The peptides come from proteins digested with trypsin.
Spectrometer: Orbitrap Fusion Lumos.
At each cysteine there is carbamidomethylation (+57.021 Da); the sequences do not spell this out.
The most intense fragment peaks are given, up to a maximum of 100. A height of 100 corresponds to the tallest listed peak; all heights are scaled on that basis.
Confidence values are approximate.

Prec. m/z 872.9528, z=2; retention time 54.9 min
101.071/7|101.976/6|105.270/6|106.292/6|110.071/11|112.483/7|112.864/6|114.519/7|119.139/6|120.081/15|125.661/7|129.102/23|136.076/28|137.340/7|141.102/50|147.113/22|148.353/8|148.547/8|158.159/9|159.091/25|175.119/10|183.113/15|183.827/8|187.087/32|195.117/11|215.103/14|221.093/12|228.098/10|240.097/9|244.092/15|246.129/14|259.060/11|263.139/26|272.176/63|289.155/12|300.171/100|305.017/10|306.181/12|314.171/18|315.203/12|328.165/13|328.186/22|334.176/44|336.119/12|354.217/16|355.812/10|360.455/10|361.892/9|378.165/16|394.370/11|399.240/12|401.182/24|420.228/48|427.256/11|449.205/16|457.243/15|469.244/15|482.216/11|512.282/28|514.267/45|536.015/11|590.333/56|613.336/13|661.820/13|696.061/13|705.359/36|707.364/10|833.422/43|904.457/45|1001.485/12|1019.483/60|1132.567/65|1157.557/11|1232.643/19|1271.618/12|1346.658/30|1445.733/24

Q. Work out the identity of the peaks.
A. {"y1-H2O": 129.102, "y1": 147.113, "Imm-W": 159.091, "VD internal": 215.103, "DAG internal": 244.092, "a2": 272.176, "b2": 300.171, "VDV internal": 314.171, "DVL internal": 328.186, "b3": 399.240, "WVD internal": 401.182, "y3": 420.228, "VDVL internal": 427.256, "b4": 514.267, "y5": 590.333, "b5": 613.336, "y6": 705.359, "y8": 833.422, "y9": 904.457, "y10": 1019.483, "y11": 1132.567, "y13": 1346.658, "y14": 1445.733}

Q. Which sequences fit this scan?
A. LWVDVLDAGADGICLK (prob. 99%)

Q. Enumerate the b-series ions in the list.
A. b2, b3, b4 and b5.

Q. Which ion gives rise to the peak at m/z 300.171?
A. Identity of m/z 300.171: b2 - the first 2 residues (LW), charge 1+.